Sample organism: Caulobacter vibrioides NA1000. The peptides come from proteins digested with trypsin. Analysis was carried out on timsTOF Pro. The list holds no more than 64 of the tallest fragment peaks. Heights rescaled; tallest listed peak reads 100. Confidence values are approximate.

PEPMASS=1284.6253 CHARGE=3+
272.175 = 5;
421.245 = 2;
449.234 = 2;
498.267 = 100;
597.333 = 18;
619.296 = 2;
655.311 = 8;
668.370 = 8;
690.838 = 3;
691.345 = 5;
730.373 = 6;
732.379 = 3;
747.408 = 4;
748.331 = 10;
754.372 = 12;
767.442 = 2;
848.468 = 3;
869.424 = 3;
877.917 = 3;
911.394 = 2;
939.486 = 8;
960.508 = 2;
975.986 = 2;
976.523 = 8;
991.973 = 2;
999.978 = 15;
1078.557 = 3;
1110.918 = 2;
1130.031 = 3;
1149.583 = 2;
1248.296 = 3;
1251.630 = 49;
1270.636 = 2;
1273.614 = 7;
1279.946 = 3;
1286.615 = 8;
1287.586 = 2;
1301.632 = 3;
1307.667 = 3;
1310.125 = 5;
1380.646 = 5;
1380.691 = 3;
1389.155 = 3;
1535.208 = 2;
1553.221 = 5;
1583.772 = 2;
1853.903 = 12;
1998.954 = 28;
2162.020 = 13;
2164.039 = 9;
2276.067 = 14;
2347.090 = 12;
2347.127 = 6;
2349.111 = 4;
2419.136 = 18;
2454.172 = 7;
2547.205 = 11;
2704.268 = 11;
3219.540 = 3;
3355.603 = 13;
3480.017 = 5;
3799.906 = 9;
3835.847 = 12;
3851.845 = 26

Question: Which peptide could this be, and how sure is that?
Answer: {"STLFNALTQTASAQAANYPFC(+57.02)TIEPNTGDVAVPEPR": "99%"}

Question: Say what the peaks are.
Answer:
| m/z | ion |
|---|---|
| 272.18 | y2 |
| 421.25 | a4 |
| 449.23 | b4 |
| 498.27 | y4 |
| 597.33 | y5 |
| 668.37 | y6 |
| 690.84 | y13++ |
| 691.35 | y13++ iso1 |
| 730.37 | b7-NH3 |
| 747.41 | b7 |
| 748.33 | int(PFC(+57.02)TIE) |
| 767.44 | y7 |
| 877.92 | y16++ |
| 939.49 | y9 |
| 976.52 | b9 |
| 999.98 | y18++ |
| 1130.03 | y20-NH3++ |
| 1251.63 | y12 |
| 1273.61 | y23++ |
| 1380.69 | y13 |
| 1553.22 | y29++ |
| 1853.90 | b18 |
| 1998.95 | y18 |
| 2162.02 | y19 |
| 2276.07 | y20 |
| 2347.09 | y21 |
| 2454.17 | b23-H2O |
| 2704.27 | y25 |
| 3851.85 | parent |

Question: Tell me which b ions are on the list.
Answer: b4, b7, b9 and b18.

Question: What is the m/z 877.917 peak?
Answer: The m/z 877.917 peak is y16++, meaning the last 16 residues (CTIEPNTGDVAVPEPR), charge 2+.